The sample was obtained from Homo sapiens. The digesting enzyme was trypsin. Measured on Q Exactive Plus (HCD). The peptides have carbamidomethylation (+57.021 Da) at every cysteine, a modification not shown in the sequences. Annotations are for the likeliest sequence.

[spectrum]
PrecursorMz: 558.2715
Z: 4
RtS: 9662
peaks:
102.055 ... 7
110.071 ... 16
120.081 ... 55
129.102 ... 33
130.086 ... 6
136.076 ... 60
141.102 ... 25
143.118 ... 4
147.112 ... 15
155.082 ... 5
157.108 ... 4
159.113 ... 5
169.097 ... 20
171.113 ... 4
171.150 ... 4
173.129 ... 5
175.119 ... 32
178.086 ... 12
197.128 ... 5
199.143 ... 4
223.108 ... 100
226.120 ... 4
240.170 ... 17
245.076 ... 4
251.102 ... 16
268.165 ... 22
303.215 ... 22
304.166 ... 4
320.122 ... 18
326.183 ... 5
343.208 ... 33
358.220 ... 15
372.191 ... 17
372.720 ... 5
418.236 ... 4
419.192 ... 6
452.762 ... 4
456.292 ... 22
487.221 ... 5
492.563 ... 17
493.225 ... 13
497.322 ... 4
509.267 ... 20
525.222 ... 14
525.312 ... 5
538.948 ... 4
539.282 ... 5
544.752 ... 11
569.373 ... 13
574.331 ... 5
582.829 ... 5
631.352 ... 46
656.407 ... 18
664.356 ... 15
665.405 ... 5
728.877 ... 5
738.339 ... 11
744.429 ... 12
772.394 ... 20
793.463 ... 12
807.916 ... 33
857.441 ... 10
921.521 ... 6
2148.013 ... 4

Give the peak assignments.
imm. E 102.055
imm. H 110.071
imm. Y 136.076
int PA-CO 141.102
int VA-CO 143.118
y(1)-H2O 157.108
int PA 169.097
int VA 171.113
int VV-CO 171.150
y(1) 175.119
int VV 199.143
a(2) 223.108
b(2) 251.102
b(3)-H3PO4 320.122
y(3)-NH3 326.183
y(3) 343.208
b(4)-H3PO4 419.192
y(4) 456.292
y(9)²⁺ 525.312
y(14)³⁺ 538.948
y(14)³⁺ iso1 539.282
y(5) 569.373
y(10)²⁺ 582.829
y(6) 656.407
y(11)²⁺ 664.356
y(12)²⁺ 728.877
y(13)²⁺ 772.394
y(7) 793.463
y(14)²⁺ 807.916
y(15)²⁺ 857.441
y(8) 921.521

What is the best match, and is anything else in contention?
SYS(ph)VVASEYDKQHSILPAR 0.95

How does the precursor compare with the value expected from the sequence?
With a calculated m/z of 558.2690, the error comes to +4.6 ppm.